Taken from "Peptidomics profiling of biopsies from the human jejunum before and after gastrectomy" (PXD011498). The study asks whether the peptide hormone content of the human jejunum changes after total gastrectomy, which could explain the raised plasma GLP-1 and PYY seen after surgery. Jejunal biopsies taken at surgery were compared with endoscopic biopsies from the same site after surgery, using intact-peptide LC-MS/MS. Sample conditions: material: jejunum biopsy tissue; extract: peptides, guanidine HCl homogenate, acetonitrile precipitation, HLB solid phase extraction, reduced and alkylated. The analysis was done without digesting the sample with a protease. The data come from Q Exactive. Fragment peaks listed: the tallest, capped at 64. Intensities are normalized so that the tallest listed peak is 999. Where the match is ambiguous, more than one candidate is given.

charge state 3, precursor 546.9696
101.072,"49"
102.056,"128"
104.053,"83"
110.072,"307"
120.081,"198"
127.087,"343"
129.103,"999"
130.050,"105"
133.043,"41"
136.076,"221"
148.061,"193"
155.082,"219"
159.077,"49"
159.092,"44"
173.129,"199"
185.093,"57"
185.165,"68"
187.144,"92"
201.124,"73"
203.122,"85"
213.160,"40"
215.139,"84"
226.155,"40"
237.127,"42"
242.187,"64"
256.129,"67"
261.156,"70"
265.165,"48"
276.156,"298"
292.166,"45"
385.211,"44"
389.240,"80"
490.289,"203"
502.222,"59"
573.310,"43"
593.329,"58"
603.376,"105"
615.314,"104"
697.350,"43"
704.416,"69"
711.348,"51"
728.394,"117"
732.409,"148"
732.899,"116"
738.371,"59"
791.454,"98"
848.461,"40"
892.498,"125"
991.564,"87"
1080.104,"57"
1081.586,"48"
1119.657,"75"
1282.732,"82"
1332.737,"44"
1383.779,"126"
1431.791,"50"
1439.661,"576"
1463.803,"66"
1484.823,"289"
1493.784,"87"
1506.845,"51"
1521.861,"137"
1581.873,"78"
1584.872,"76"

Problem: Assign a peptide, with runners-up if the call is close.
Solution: GPTTYKVTSTLTIKE
Confidence: 99%

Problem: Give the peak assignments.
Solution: a2 (127.087) | y2 (276.156) | y13 (1484.823) | Y immonium (136.076) | b2 (155.082) | y4 (490.289) | y1 (148.061) | E immonium (102.056) | y12 (1383.779) | y8 (892.498) | y1-18 (130.050) | y5 (603.376) | y7 (791.454) | y9 (991.564) | y11 (1282.732) | y3 (389.240) | y14 (1581.873) | y10 (1119.657) | y6 (704.416) | b3 (256.129) | b5-18 (502.222) | b8 (848.461)

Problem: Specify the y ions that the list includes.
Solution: y1, y2, y3, y4, y5, y6, y7, y8, y9, y10, y11, y12, y13 and y14.

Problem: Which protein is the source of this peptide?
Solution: Immunoglobulin heavy constant mu (IGHM, P01871), residues 172 to 186 (other genes whose proteins hold it: 1).

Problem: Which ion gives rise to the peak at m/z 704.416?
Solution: That peak, m/z 704.416, is y6: the last 6 residues (TLTIKE), charge 1+.